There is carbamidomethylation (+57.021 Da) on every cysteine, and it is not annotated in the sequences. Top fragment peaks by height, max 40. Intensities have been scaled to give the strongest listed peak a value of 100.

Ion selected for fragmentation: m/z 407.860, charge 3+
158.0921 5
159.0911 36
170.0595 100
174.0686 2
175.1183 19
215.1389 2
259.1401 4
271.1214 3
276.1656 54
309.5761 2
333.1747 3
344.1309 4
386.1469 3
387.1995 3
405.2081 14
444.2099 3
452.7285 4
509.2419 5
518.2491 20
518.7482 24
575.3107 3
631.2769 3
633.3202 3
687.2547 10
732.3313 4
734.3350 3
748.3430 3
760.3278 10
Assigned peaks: 175.1183: y1 +R | 276.1656: y2 +T | 405.2081: y3 +E | 633.3202: y5 +DL | 748.3430: y6 +D | 452.7285: y7²⁺ +R | 518.2491: y8²⁺ +M | 158.0921: y1-NH3 | 259.1401: y2-NH3 | 387.1995: y3-H2O | 444.2099: y7-NH3²⁺ | 509.2419: y8-H2O²⁺ | 687.2547: b5-NH3 | 344.1309: b5-NH3²⁺ | 159.0911: Imm-W | 518.7482: y8²⁺+i
Best candidate: WMRDDLETR, high, 99%
PTMs: none
Elemental formula: C51H80N16O17S
Monoisotopic mass: 1220.5608 Da
Matched intensity: 60%
Bonds covered: 7 of 8
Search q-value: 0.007
Measured neutral mass: 1220.558 Da
Stretches of unproven order: D5-L6

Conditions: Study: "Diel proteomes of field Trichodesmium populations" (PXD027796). Sample details: organism: Trichodesmium; material: colonies of mixed morphology; setting: open ocean surface, subtropical Atlantic; extract: SDS protein extract, tryptic digest. Protease for the digest: trypsin. The spectra were recorded on Q Exactive HF.